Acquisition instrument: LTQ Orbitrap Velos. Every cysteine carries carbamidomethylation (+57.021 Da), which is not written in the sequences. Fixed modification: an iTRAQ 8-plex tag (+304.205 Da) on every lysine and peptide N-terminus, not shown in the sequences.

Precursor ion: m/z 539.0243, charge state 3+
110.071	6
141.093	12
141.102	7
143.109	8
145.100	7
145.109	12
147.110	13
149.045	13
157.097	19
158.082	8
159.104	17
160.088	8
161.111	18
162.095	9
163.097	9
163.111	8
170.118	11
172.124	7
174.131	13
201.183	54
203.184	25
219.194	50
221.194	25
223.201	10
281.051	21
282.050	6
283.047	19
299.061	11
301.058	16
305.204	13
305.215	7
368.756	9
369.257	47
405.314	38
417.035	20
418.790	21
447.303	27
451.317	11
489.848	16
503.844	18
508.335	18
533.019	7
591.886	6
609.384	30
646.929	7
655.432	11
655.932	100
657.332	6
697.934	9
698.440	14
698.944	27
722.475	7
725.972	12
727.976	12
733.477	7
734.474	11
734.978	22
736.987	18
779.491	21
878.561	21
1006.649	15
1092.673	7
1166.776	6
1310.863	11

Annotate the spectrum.
451.317: y(1) +K, 508.335: y(2) +G, 609.384: y(3) +T, 722.475: y(4) +I, 779.491: y(5) +G, 878.561: y(6) +V, 369.257: b(1) 2+ +K, 418.790: b(2) 2+ +V, 447.303: b(3) 2+ +G, 503.844: b(4) 2+ +I, 533.019: p-H2O 3+, 305.215: intact tag

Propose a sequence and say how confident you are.
KVGITGK (99%)

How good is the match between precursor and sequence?
Since the calculated m/z is 539.0272, the error works out to -5.3 ppm.